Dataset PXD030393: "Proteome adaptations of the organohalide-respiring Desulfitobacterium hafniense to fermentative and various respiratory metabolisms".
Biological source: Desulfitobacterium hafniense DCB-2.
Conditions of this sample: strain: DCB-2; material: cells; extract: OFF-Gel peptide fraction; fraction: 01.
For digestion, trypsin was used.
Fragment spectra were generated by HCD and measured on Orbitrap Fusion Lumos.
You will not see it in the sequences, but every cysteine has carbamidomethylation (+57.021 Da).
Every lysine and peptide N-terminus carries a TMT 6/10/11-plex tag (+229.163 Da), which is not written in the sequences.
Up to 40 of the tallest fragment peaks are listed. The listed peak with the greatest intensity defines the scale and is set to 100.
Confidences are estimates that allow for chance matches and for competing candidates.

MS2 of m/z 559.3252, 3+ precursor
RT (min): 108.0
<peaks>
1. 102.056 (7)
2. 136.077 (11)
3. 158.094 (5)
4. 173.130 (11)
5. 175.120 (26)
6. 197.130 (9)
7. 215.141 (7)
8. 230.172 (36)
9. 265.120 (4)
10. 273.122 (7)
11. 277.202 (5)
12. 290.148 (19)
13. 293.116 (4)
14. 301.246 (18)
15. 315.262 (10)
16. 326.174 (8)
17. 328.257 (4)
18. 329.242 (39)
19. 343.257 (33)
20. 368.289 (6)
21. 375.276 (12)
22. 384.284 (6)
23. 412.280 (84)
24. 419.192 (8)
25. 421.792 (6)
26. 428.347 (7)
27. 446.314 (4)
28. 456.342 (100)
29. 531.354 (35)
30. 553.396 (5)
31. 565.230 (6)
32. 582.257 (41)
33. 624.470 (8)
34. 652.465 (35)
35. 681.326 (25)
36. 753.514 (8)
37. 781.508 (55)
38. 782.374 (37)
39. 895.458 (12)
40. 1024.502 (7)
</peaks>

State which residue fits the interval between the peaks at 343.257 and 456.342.
Peak-to-peak difference 113.085; matches leucine or isoleucine (L/I), residue mass 113.084.

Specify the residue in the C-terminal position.
The residue is arginine (R).

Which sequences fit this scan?
IIPVEITVYEDR, probability 99%

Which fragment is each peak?
456.34: b2
781.51: b5
582.26: y4
782.37: y6
230.17: intact tag
652.47: b4
343.26: b1
175.12: y1
681.33: y5
290.15: y2
895.46: y7
136.08: immonium Y
315.26: a1
197.13: internal-PV
753.51: a5
624.47: a4
326.17: internal-PVE
419.19: y3
102.06: immonium E
273.12: y2-NH3
1024.50: y8
215.14: internal-IT
428.35: a2
565.23: y4-NH3
553.40: b3
158.09: y1-NH3
265.12: internal-YE-CO
293.12: internal-YE